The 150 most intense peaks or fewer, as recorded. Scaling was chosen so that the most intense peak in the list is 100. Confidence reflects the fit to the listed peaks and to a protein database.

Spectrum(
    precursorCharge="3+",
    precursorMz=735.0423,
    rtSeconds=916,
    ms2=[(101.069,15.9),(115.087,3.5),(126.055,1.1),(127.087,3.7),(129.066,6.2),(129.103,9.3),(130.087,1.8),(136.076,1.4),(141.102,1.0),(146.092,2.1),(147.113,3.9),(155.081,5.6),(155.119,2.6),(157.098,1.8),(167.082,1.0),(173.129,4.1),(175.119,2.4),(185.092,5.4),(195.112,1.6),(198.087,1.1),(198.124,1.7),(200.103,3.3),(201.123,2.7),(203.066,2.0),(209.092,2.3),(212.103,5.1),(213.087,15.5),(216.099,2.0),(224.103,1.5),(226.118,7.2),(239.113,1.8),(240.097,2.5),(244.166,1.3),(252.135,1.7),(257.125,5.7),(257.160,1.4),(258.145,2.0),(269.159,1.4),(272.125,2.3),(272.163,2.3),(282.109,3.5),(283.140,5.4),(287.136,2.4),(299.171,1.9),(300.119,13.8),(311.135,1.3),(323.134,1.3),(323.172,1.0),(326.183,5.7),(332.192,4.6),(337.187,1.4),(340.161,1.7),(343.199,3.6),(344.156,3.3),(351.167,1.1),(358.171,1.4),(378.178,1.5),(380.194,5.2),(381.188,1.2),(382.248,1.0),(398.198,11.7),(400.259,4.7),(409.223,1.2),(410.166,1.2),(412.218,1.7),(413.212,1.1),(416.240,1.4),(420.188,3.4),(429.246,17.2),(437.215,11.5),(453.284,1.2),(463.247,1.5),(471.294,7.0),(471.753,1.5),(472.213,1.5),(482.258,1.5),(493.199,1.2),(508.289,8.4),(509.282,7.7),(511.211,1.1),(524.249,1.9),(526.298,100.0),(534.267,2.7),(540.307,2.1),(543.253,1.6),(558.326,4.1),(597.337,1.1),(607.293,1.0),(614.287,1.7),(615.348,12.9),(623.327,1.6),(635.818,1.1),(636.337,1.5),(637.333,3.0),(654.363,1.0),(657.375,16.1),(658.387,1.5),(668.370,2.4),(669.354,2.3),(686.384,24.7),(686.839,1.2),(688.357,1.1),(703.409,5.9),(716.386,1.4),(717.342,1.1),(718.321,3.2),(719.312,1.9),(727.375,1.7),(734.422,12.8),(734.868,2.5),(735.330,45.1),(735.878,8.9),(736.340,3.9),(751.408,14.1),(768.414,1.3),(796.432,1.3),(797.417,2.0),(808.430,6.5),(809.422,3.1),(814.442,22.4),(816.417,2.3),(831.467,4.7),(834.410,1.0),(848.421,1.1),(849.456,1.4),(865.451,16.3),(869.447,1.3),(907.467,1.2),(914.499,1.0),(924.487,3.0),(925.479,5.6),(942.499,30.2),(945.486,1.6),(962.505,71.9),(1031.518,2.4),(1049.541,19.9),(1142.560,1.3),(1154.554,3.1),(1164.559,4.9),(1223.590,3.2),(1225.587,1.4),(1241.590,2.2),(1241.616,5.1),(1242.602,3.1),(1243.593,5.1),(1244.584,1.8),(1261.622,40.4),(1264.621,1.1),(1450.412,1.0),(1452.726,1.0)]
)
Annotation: 147.113 = y1; 332.192 = y3; 429.246 = y4; 526.298 = y5; 654.363 = y6; 751.408 = y7; 808.430 = y8; 865.451 = y9; 962.505 = y10; 1049.541 = y11; 1164.559 = y12; 1261.622 = y13; 400.259 = b4; 471.294 = b5; 558.326 = b6; 615.348 = b7; 686.384 = b8; 814.442 = b9; 942.499 = b10; 471.753 = b10^2; 1241.616 = b13; 1452.726 = b16; 129.103 = y1-H2O; 130.087 = y1-NH3; 257.160 = y2-H2O; 258.145 = y2-NH3; 412.218 = y4-NH3; 637.333 = y6-NH3; 848.421 = y9-NH3; 945.486 = y10-NH3; 1031.518 = y11-H2O; 1243.593 = y13-H2O; 198.124 = b2-H2O; 382.248 = b4-H2O; 453.284 = b5-H2O; 540.307 = b6-H2O; 597.337 = b7-H2O; 299.171 = b7-H2O^2; 668.370 = b8-H2O; 669.354 = b8-NH3; 796.432 = b9-H2O; 797.417 = b9-NH3; 924.487 = b10-H2O; 925.479 = b10-NH3; 463.247 = b10-NH3^2; 1223.590 = b13-H2O; 658.387 = a8; 127.087 = internal-PG-CO; 129.066 = internal-GA; 155.081 = internal-PG; 157.098 = internal-SP-CO; 167.082 = internal-SP-H2O; 173.129 = internal-SL-CO; 185.092 = internal-SP; 195.112 = internal-PP; 198.087 = internal-ASG-H2O; 200.103 = internal-AQ; 201.123 = internal-SL; 203.066 = internal-DS; 212.103 = internal-PGG; 213.087 = internal-PD; 216.099 = internal-ASG; 226.118 = internal-QP; 252.135 = internal-PPG; 257.125 = internal-QQ; 282.109 = internal-PDS-H2O; 283.140 = internal-GPQ; 287.136 = internal-AASG; 300.119 = internal-PDS; 323.172 = internal-PQP; 340.161 = internal-GGPQ; 343.199 = internal-SLAA; 344.156 = internal-SGAQ; 380.194 = internal-GPQP; 437.215 = internal-PGGPQ; 511.211 = internal-PDSPGG; 534.267 = internal-PGGPQP
Peptide matches:
#1 KSLAASGAQQPDSPGGPQPPGQK [very strong, 99%]
Mods: none; Chemical formula: C93H151N29O33; Theoretical neutral mass: 2202.1029 Da; Precursor error: +1.0 ppm; Cleavages seen: 18 of 22; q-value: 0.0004; Organism: Mus musculus; Neutral mass: 2202.105 Da; Residues whose order the peaks leave open: K1-A4, G21-Q22

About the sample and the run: The material is from Mus musculus. Proteins were cut into peptides with trypsin. Note that the instrument was Q Exactive HF.